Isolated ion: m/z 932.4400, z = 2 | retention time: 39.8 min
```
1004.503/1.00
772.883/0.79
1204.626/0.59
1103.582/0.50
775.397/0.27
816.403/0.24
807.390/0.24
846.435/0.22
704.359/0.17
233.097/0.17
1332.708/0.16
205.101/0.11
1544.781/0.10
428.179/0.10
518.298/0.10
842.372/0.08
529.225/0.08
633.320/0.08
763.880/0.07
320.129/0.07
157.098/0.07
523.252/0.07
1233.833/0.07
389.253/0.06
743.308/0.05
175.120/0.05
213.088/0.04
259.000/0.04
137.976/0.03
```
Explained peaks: 175.120 -> y1; 389.253 -> y3; 518.298 -> y4; 633.320 -> y5; 704.359 -> y6; 775.397 -> y7; 846.435 -> y8; 1004.503 -> y10; 1103.582 -> y11; 1204.626 -> y12; 1544.781 -> y16; 772.883 -> y16 2+; 816.403 -> y17 2+; 233.097 -> b2; 320.129 -> b3; 763.880 -> y16-H2O 2+; 807.390 -> y17-H2O 2+; 743.308 -> b8-H2O; 842.372 -> b9-H2O; 205.101 -> a2; 213.088 -> PD internal
Matches:
  TMSPDGATVASAAADETLR (confident)
Modifications: none
Molecular formula: C75H126N22O31S
Monoisotopic mass: 1862.8680 Da
Precursor mass error: -1.4 ppm
Bonds covered: 12 of 18
From protein: Cell division cycle protein 20 homolog (CDC20, Q12834)
Protein positions: 450-468
Neutral mass: 1862.865 Da

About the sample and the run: Sample origin: Homo sapiens. Method used for fragmentation: HCD.